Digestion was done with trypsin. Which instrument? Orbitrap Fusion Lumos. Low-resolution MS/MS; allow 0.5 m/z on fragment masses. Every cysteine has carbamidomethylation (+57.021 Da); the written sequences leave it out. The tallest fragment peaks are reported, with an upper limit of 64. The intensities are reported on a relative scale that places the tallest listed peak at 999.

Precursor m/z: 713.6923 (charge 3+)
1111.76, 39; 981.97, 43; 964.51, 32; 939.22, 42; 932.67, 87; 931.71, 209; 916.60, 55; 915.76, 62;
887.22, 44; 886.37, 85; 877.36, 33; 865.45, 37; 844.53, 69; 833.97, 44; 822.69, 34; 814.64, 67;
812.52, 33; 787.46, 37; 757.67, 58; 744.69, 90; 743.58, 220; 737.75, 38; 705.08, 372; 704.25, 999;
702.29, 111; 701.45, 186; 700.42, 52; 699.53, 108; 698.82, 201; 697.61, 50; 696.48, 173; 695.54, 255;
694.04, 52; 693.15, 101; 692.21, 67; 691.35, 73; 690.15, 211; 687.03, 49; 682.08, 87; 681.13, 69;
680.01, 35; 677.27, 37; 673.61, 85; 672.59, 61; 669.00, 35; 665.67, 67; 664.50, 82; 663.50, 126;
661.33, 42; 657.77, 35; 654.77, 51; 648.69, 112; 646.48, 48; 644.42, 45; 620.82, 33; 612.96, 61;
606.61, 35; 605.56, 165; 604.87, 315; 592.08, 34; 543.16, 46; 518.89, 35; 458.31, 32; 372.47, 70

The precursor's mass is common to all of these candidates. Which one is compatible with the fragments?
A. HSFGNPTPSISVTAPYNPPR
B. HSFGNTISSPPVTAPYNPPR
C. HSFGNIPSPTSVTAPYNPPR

B = HSFGNTISSPPVTAPYNPPR. Matched b and y ions by option: 12 for A, 19 for B and 12 for C.

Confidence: very strong
Assigned peaks:
* 646.48 = y5+
* 743.58 = y6+
* 814.64 = y7+
* 915.76 = y8+
* 1111.76 = y10+
* 604.87 = y11++
* 648.69 = y12++
* 644.42 = b6+
* 757.67 = b7+
* 844.53 = b8+
* 931.71 = b9+
* 612.96 = b12++
* 663.50 = b13++
* 886.37 = b17++
* 690.15 = b14-H2O++
* 744.69 = y6+ isotope
* 932.67 = b9+ isotope